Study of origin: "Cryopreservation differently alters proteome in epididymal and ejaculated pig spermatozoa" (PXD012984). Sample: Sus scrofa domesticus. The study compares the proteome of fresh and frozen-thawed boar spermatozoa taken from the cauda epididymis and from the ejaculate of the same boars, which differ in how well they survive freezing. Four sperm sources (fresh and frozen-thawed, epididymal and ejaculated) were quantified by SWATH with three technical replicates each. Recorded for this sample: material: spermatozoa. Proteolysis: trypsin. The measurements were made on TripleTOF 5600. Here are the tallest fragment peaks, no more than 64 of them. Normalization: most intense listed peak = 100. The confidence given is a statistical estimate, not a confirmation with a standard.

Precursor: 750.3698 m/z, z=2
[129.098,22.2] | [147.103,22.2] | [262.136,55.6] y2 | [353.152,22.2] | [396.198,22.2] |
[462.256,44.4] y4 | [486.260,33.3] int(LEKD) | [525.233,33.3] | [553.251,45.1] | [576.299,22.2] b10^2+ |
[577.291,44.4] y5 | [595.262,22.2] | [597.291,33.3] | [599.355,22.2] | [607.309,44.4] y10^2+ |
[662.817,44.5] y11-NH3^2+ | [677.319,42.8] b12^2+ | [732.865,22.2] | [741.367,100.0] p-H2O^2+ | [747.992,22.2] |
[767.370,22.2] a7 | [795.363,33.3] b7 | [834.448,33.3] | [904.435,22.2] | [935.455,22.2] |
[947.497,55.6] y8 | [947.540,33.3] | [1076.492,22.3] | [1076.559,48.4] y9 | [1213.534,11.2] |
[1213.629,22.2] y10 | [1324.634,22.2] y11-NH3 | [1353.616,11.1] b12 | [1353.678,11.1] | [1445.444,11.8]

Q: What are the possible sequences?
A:
1) ASQHELEKDLSDK, 0.99

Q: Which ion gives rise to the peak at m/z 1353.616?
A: The signal at m/z 1353.616 corresponds to b12, namely the first 12 residues (ASQHELEKDLSD), charge 1+.